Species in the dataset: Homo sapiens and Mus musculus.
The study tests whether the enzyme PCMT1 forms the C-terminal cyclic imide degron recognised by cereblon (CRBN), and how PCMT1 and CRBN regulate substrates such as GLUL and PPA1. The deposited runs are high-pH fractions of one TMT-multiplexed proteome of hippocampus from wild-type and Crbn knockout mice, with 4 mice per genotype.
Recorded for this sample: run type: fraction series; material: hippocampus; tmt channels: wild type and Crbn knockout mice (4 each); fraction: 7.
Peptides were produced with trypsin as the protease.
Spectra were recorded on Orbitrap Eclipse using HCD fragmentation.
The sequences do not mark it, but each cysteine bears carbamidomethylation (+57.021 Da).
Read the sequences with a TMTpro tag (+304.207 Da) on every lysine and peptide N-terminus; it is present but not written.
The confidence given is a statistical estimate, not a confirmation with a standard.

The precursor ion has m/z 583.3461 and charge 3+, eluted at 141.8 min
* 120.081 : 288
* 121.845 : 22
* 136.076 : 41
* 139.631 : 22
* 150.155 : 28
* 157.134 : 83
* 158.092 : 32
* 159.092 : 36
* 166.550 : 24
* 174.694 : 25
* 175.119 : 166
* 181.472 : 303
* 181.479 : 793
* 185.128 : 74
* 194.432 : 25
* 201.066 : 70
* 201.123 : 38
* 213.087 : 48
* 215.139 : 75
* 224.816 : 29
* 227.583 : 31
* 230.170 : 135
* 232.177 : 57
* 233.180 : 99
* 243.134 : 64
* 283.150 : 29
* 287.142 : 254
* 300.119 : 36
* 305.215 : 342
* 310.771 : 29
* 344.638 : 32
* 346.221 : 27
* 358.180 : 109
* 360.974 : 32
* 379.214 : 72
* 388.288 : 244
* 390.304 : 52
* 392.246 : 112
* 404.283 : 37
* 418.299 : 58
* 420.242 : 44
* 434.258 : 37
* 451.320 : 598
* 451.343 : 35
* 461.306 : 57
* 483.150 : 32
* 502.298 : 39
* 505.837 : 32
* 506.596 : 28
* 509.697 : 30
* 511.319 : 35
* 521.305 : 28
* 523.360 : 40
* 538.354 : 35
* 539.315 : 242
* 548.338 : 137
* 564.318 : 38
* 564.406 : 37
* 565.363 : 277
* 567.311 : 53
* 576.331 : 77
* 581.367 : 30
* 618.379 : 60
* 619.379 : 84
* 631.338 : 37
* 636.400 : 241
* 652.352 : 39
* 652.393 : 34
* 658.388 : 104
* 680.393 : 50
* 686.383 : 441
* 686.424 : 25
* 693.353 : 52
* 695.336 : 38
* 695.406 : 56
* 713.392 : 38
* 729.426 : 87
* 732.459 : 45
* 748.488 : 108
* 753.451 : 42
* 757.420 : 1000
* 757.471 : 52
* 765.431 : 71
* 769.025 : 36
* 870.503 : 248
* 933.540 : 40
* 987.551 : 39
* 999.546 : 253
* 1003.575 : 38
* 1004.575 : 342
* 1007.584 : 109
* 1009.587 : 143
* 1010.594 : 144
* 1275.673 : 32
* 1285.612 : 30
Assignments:
| m/z | ion |
|---|---|
| 451.320 | y1+ |
| 565.363 | y2+ |
| 636.400 | y3+ |
| 392.246 | b1+ |
| 539.315 | b2+ |
| 686.383 | b3+ |
| 757.420 | b4+ |
| 870.503 | b5+ |
| 999.546 | b6+ |
| 548.338 | y2-NH3+ |
| 619.379 | y3-NH3+ |
| 732.459 | y4-NH3+ |
| 521.305 | b2-H2O+ |
| 511.319 | a2+ |
| 658.388 | a3+ |
| 729.426 | a4+ |
| 157.134 | internal AL-CO |
| 185.128 | internal AL |
| 215.139 | internal LE-CO |
| 243.134 | internal LE |
| 120.081 | immonium F |
| 305.215 | intact tag |
Proposed sequence: SFFALELANK
Confidence: very high
Could also be: none in contention
Modified residues: only the fixed ones; Molecular formula: C70[13C]14H132N14[15N]4O21; Error: -0.0 ppm; Matched intensity: 48%; Bond coverage: 9 of 9